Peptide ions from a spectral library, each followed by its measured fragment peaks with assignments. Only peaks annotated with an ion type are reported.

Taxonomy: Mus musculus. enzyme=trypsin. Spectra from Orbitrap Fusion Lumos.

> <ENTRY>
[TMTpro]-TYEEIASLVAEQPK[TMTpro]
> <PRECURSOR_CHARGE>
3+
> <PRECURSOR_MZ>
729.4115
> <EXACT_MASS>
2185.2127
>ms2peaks
136.075: 6 immonium Y
201.086: 3 AE internal
274.689: 3 y2++
305.214: 7 cleaved tag
406.261: 6 b1+
451.319: 19 y1+
548.372: 60 y2+
569.325: 7 b2+
658.420: 3 y3-H2O+
659.404: 6 y3-NH3+
698.367: 18 b3+
799.415: 4 a4+
827.409: 100 b4+
876.509: 5 y5+
912.498: 4 a5+
940.493: 31 b5+
1011.530: 18 b6+
1080.551: 47 b7-H2O+
1098.561: 16 b7+
1193.632: 6 b8-H2O+
END
How sure: 0.99

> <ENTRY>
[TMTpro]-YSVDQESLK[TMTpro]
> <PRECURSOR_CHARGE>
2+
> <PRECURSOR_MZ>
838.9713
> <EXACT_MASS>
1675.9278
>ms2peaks
136.075: 23 immonium Y
244.092: 14 DQ internal
305.214: 72 cleaved tag
440.282: 48 a1+
451.319: 81 y1+
468.277: 100 b1+
527.314: 19 a2+
555.309: 75 b2+
564.403: 28 y2+
626.383: 16 a3+
651.434: 41 y3+
654.377: 18 b3+
769.403: 95 b4+
891.508: 20 y5-NH3+
897.463: 33 b5+
908.536: 14 y5+
998.508: 13 a6+
1023.561: 13 y6+
1026.504: 31 b6+
1113.536: 23 b7+
1209.663: 18 y8+
END
How sure: 0.99

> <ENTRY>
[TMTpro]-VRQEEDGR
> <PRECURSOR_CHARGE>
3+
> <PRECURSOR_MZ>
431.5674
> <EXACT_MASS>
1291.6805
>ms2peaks
112.087: 8 immonium R-NH3
158.092: 14 y1-NH3+
175.119: 20 y1+
215.114: 10 y2-NH3+
232.140: 100 y2+
305.214: 20 cleaved tag
347.167: 11 y3+
376.288: 5 a1+
404.283: 11 b1+
458.199: 4 y4-H2O+
476.210: 11 y4+
543.358: 6 b2-NH3+
605.252: 8 y5+
715.301: 5 y6-H2O+
716.285: 9 y6-NH3+
733.311: 12 y6+
872.385: 13 y7-NH3+
1061.554: 13 b6+
1292.687: 21 prec+
END
How sure: 0.99

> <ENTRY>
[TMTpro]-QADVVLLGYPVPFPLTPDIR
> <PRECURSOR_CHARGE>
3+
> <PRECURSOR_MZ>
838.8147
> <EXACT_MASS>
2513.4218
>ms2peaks
120.080: 7 immonium F
136.075: 18 immonium Y
169.133: 10 PV-CO internal
175.118: 10 y1+
183.149: 7 PL-CO internal
197.128: 6 PV internal
211.144: 4 PL internal
217.133: 13 PF-CO internal
245.128: 8 PF internal
288.202: 47 y2+
305.214: 7 cleaved tag
312.191: 5 PLT internal
433.272: 8 b1+
483.255: 5 y4-NH3+
500.282: 6 y4+
601.331: 4 y5+
619.336: 55 b3+
690.409: 4 a4+
718.404: 80 b4+
789.478: 5 a5+
811.465: 40 y7+
817.472: 100 b5+
930.556: 45 b6+
1043.639: 8 b7+
1055.586: 57 y9+
1100.662: 15 b8+
1154.653: 4 y10+
1251.706: 62 y11+
1414.769: 5 y12+
1471.790: 11 y13+
END
How sure: 0.99